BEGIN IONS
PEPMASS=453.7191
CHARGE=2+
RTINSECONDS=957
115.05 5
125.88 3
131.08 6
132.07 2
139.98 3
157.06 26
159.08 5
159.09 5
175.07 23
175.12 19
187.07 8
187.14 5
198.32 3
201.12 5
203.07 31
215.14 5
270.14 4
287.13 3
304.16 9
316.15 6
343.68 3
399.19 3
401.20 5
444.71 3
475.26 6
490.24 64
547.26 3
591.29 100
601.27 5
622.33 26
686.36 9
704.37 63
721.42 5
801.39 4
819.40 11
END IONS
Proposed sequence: SDLTWER
ID confidence: 0.99
Formula: C39H59N11O14; Monoisotopic mass: 905.4243 Da; Precursor error: -0.7 ppm; Explained intensity: 76%; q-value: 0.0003; Source protein: 4-hydroxy-3-methylbut-2-enyl diphosphate reductase (ispH, A0A2A5TA71); Measured neutral mass: 905.424 Da; Stretches of unproven order: none
Assigned peaks: y4 at 591.29 | y3 at 490.24 | y5 at 704.37 | b2 at 203.07 | a2 at 175.07 | y1 at 175.12 | y6 at 819.40 | y5-H2O at 686.36 | y2 at 304.16 | b3 at 316.15 | LT-CO internal at 187.14 | y6-H2O++ at 401.20 | imm. W at 159.09 | LT internal at 215.14 | y6-H2O at 801.39 | y5-H2O++ at 343.68 | b4-H2O at 399.19 | y2-NH3 at 287.13 | parent-H2O++ at 444.71

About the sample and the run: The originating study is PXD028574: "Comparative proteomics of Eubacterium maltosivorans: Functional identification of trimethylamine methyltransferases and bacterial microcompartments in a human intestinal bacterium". Sample organism: Eubacterium maltosivorans. Experimental condition: material: cells; medium: basal medium with 2.5 g/L peptone and 2.5 g/L yeast extract; treatment: carnitine; dose: 20 mM; time: late exponential phase. The peptides result from digestion with trypsin. Recorded with HCD fragmentation (instrument: Orbitrap Exploris 480).